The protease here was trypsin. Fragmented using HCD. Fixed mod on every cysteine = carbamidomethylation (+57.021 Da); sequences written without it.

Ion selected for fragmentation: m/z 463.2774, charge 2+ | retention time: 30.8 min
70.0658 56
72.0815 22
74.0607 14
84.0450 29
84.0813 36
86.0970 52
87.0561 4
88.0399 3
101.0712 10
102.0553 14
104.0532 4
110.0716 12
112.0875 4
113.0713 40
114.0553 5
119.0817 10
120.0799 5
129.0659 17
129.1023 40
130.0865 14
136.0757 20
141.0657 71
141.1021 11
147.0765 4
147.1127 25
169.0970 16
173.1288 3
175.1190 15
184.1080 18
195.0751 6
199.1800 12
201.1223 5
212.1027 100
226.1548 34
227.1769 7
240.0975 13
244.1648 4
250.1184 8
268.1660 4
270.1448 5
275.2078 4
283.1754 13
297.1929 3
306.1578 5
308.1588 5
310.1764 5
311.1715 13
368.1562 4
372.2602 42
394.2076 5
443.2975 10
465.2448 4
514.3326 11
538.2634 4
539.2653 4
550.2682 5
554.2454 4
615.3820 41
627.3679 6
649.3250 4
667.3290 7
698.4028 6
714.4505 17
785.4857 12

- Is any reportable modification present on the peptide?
  Yep: carbamylation on the N-terminus.

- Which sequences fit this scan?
  (+43.01)-PAVTAAPKK 99%

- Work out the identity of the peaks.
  [(70.0658, "imm. P"), (72.0815, "imm. V"), (74.0607, "imm. T"), (84.0813, "imm. K-NH3"), (113.0713, "a1"), (129.1023, "y1-H2O"), (130.0865, "y1-NH3"), (141.0657, "b1"), (141.1021, "int(AP-CO)"), (147.1127, "y1"), (169.0970, "int(AP)"), (173.1288, "int(VT-CO)"), (184.1080, "a2"), (201.1223, "int(VT)"), (212.1027, "b2"), (226.1548, "int(PK)"), (275.2078, "y2"), (283.1754, "a3"), (297.1929, "int(APK)"), (311.1715, "b3"), (372.2602, "y3"), (394.2076, "b4-H2O"), (443.2975, "y4"), (465.2448, "b5-H2O"), (514.3326, "y5"), (615.3820, "y6"), (714.4505, "y7"), (785.4857, "y8")]

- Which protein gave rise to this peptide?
  Alpha-crystallin B chain (CRYAB, P02511), residues 167 to 175.